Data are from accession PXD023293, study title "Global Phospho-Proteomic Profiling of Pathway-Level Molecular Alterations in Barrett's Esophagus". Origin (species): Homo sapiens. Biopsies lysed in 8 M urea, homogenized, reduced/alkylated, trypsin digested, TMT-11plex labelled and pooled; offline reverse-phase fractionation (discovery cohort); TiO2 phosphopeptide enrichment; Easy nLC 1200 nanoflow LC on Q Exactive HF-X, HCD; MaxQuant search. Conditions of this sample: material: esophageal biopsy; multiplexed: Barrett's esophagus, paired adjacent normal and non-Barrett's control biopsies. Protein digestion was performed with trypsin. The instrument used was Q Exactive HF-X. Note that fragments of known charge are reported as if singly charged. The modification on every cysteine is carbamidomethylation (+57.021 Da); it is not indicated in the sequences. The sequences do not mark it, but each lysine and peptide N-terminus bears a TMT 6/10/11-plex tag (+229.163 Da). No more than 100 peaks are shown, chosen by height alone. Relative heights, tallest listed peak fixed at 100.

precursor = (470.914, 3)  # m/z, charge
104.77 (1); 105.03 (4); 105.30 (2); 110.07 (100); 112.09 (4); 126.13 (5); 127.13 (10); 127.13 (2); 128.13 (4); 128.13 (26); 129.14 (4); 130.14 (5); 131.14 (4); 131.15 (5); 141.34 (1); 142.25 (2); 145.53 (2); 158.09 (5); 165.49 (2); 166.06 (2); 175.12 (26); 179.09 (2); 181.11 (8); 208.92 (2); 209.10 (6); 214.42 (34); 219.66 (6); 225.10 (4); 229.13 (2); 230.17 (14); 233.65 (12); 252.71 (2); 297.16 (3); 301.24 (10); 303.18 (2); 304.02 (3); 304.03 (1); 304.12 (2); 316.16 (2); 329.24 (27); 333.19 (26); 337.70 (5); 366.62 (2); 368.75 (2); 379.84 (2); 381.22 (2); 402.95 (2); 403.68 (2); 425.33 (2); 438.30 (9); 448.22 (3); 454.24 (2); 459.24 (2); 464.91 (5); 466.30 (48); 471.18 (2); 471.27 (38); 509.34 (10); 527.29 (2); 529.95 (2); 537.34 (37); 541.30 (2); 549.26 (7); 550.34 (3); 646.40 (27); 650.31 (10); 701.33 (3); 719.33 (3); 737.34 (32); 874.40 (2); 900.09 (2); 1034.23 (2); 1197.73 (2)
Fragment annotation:
- y1 +R, 175.12
- y3 +SA, 333.19
- y4 +D, 448.22
- y5 +T, 549.26
- y6 +T, 650.31
- y7 +S, 737.34
- y8 +H, 874.40
- b1 +V, 329.24
- b2 +H, 466.30
- b2++, 233.65
- b3 +A, 537.34
- b4++ +H, 337.70
- b5++ +S, 381.22
- y1-NH3, 158.09
- y2-NH3, 229.13
- y3-NH3, 316.16
- y7-H2O, 719.33
- a1, 301.24
- a2, 438.30
- a3, 509.34
- p-H2O+++, 464.91
- int(HA-CO), 181.11
- int(HA), 209.10
- int(HS), 225.10
- int(TDS), 304.12
- Imm-H, 110.07
- Imm-R-NH3, 112.09
- whole tag, 230.17
- reporter ion, 126.13
- reporter ion, 127.13
- reporter ion, 127.13
- reporter ion, 128.13
- reporter ion, 128.13
- reporter ion, 129.14
- reporter ion, 130.14
- reporter ion, 131.14
- reporter ion, 131.15
Shortlist:
* VHAHSTTDSAR	99%
Modifications: only the fixed ones
Neutral mass: 1409.720 Da
Residues the ladder does not order: S9-A10